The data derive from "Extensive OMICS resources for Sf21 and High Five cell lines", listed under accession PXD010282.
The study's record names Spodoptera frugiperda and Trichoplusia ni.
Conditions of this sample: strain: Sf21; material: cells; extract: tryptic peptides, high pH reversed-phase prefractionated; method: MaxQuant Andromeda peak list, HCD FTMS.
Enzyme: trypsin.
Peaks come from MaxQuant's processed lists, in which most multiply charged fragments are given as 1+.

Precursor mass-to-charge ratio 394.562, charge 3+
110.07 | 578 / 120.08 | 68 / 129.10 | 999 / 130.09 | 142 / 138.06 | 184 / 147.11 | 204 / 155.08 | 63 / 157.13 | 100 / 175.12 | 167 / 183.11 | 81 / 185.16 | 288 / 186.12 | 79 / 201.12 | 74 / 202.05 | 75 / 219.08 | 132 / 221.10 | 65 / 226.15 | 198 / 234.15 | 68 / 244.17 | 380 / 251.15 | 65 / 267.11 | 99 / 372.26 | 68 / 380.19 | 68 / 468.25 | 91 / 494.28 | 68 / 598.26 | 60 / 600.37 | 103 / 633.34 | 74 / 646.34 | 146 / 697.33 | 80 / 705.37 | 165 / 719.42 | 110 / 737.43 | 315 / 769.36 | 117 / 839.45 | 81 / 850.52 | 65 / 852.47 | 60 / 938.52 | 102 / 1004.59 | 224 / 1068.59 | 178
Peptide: IAM[+15.9949]LHEVKPK
Est. probability: 0.99
Elemental formula: C53H92N14O14S
Calculated monoisotopic mass: 1180.6638 Da
Backbone bonds with an ion: 7 of 9
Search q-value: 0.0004
Neutral mass: 1180.664 Da
Peaks accounted for:
110.07 | 578 "H immonium" / 120.08 | 68 "n/a" / 129.10 | 999 "y1-H2O" / 130.09 | 142 "y1-NH3" / 138.06 | 184 "n/a" / 147.11 | 204 "y1" / 155.08 | 63 "n/a" / 157.13 | 100 "a2" / 175.12 | 167 "n/a" / 183.11 | 81 "n/a" / 185.16 | 288 "n/a" / 186.12 | 79 "n/a" / 201.12 | 74 "n/a" / 202.05 | 75 "n/a" / 219.08 | 132 "n/a" / 221.10 | 65 "n/a" / 226.15 | 198 "y2-H2O" / 234.15 | 68 "n/a" / 244.17 | 380 "y2" / 251.15 | 65 "n/a" / 267.11 | 99 "n/a" / 372.26 | 68 "y3" / 380.19 | 68 "internal-LHE" / 468.25 | 91 "n/a" / 494.28 | 68 "n/a" / 598.26 | 60 "n/a" / 600.37 | 103 "y5" / 633.34 | 74 "n/a" / 646.34 | 146 "n/a" / 697.33 | 80 "n/a" / 705.37 | 165 "n/a" / 719.42 | 110 "y6-H2O" / 737.43 | 315 "y6" / 769.36 | 117 "n/a" / 839.45 | 81 "n/a" / 850.52 | 65 "y7" / 852.47 | 60 "n/a" / 938.52 | 102 "b8" / 1004.59 | 224 "y9-CH4SO" / 1068.59 | 178 "y9"